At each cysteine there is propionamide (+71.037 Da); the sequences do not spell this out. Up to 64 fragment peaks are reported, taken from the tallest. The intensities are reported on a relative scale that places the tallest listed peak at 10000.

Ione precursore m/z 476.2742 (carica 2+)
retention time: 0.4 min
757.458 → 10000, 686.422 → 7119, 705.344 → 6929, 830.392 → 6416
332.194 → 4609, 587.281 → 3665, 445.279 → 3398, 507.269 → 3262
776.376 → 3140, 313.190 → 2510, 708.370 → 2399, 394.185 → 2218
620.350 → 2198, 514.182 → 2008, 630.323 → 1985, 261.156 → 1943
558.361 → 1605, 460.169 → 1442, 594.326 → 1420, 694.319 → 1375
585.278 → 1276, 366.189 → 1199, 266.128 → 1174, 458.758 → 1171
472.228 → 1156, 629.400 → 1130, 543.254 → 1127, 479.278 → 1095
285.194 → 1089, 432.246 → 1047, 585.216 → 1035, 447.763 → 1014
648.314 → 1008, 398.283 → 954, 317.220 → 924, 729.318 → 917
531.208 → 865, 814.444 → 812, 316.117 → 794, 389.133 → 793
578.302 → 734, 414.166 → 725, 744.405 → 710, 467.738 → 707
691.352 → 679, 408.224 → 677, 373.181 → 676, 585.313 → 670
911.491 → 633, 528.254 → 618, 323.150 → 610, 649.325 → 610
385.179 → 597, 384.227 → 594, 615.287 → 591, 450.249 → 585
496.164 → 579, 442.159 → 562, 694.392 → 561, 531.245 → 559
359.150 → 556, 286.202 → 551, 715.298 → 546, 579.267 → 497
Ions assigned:
- 261.156: y3
- 332.194: y4
- 445.279: y5
- 558.361: y6
- 629.400: y7
- 686.422: y8
- 757.458: y9
- 447.763: y10++
- 266.128: b3
- 323.150: b4
- 394.185: b5
- 507.269: b6
- 620.350: b7
- 366.189: a5
- 313.190: internal-AGAI
Best match: GHAGAIIAGGK (prob. 0.99)
Monoisotopic mass: 950.5298 Da
Matched intensity: 42%
Taxon: Homo sapiens
Cleavage: one end was not made by the enzyme
Stretches of unproven order: G9-K11

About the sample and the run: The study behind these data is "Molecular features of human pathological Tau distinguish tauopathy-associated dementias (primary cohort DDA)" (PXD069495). Taxonomy: Homo sapiens. Sample conditions: material: cerebral cortex; clinical group: Alzheimer disease; extract: sarkosyl-insoluble fraction. Protein digestion was performed with trypsin. Instrument | timsTOF Pro.